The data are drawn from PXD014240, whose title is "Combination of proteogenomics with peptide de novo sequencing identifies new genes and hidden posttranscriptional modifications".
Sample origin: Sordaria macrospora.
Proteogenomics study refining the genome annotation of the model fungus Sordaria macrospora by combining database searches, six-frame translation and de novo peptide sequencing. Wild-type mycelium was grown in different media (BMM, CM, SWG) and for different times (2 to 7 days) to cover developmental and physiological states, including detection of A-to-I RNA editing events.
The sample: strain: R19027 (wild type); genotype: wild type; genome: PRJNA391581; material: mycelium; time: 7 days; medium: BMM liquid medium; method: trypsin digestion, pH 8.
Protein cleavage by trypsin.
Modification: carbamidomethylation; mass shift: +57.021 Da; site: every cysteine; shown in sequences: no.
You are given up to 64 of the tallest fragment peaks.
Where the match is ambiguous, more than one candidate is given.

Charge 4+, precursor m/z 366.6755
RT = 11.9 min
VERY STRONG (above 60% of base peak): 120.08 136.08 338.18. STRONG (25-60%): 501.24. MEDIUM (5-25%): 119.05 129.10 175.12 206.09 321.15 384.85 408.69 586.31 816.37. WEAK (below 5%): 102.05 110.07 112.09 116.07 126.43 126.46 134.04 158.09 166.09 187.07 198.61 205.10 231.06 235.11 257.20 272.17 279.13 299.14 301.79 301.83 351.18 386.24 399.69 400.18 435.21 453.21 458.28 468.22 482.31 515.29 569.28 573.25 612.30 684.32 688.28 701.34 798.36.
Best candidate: KKEEADDFYYR
Posterior probability: 0.99
Mods: none | Elemental formula: C66H94N16O22 | Cleavages seen: 9 of 10 | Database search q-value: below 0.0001 | Species: Sordaria macrospora | Measured neutral mass: 1462.673 Da | Residues whose order the peaks leave open: none
Marked peaks: y1 = 175.12, y2 = 338.18, y3 = 501.24, b2 = 257.20, b2 2+ = 129.10, b3 = 386.24, b4 = 515.29, b5 = 586.31, b6 = 701.34, b6 2+ = 351.18, b7 = 816.37, b7 2+ = 408.69, y1-NH3 = 158.09, y2-NH3 = 321.15, b6-NH3 = 684.32, b7-H2O = 798.36, b7-H2O 2+ = 399.69, b7-NH3 2+ = 400.18, int. AD = 187.07, int. DD = 231.06, Imm-E = 102.05, Imm-R-NH3 = 112.09, Imm-F = 120.08, Imm-Y = 136.08